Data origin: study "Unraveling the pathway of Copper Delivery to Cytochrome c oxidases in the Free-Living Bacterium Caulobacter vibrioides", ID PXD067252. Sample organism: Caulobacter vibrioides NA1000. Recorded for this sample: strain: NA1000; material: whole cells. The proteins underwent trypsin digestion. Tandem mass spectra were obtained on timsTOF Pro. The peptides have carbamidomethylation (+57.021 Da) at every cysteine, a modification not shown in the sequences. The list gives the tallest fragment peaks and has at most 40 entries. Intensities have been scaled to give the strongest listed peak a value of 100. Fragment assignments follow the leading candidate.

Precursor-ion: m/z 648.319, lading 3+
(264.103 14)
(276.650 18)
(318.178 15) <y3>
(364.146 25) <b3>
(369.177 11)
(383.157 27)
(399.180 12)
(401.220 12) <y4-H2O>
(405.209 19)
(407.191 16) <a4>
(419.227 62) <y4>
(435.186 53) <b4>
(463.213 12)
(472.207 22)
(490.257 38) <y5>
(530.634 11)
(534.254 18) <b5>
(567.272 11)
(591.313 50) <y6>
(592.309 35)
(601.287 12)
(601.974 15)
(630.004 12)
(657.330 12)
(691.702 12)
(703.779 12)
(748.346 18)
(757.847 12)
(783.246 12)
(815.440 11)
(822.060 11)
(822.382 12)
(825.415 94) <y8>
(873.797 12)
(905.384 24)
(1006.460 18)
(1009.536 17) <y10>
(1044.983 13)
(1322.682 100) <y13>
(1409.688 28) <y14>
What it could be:
* AEYAVSPDTAIYATATGNK 0.99
Monoisotopic mass: 1941.9320 Da
Bond coverage: 10 of 18
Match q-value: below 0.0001
Protein match: Beta-barrel porin type 2 (CCNA_00162, A0A0H3C3X1)
Location: 225-243
Taxon: Caulobacter vibrioides
Observed mass: 1941.935 Da